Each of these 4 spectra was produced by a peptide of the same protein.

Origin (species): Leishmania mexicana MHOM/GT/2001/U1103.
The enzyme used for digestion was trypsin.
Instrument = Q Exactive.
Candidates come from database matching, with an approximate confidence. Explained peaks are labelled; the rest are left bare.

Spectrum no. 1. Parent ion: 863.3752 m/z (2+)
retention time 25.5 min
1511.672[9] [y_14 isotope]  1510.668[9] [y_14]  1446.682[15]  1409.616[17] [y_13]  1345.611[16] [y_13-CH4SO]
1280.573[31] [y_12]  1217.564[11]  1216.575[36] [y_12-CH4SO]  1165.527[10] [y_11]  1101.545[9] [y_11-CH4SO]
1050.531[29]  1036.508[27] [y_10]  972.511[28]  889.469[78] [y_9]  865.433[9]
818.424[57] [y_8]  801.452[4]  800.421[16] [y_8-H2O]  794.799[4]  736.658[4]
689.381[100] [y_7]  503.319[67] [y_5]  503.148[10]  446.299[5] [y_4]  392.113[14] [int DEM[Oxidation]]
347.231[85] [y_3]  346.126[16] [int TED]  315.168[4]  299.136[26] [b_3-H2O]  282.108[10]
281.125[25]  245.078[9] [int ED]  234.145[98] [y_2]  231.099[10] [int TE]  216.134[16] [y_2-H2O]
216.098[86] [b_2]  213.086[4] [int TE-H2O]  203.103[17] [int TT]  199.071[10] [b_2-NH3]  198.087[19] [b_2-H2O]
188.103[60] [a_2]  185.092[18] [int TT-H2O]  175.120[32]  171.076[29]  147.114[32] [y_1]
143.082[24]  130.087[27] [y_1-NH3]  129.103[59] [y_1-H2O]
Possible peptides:
* NTTEDEM[Oxidation]AEGEGVLSK [secure]

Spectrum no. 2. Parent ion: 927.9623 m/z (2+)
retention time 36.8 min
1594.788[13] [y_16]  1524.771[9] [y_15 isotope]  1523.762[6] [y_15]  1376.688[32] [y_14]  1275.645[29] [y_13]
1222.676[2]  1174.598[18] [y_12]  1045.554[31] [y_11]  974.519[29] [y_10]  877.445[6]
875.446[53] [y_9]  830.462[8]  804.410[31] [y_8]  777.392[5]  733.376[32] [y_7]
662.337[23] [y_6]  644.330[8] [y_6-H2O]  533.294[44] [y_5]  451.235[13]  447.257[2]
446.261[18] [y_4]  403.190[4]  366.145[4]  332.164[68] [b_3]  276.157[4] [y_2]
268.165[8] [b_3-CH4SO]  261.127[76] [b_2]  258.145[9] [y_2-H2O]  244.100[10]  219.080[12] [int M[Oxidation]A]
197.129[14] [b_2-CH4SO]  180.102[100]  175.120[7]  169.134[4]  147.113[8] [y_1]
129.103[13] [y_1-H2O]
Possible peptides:
* LM[Oxidation]AFTTEAVAAAESGLEK [secure]

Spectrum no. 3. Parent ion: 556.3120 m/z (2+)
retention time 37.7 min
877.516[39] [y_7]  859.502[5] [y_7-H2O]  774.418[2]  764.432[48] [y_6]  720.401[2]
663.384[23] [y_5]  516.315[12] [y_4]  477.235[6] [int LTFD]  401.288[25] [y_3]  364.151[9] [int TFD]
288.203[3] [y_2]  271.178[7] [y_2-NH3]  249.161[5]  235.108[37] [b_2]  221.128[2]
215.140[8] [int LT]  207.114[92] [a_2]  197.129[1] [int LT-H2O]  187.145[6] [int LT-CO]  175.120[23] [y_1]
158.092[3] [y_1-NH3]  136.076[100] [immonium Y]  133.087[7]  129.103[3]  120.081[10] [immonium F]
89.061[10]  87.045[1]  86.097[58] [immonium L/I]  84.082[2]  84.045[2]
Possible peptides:
* AYLTFDIIR [secure]

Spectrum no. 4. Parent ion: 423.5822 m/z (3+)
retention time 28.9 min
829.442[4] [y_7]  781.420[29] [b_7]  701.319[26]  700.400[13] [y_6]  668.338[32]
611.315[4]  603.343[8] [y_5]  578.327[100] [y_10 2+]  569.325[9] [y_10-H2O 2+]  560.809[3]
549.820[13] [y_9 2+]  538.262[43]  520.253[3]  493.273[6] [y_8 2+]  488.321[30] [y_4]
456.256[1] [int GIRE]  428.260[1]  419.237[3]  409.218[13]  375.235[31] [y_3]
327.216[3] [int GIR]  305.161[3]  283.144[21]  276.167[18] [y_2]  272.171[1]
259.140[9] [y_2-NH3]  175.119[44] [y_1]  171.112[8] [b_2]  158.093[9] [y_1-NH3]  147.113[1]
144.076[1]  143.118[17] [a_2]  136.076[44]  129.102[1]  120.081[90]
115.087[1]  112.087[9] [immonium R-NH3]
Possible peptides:
* LGIREPDIVTR [secure]

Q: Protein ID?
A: cysteine--tRNA ligase (LMXM_12_0250, E9ANV2).

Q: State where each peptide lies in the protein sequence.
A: AYLTFDIIR (79-87), LMAFTTEAVAAAESGLEK (137-154), LGIREPDIVTR (250-260), NTTEDEMAEGEGVLSK (312-327).

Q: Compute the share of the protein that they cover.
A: 54 of its 784 residues (7%).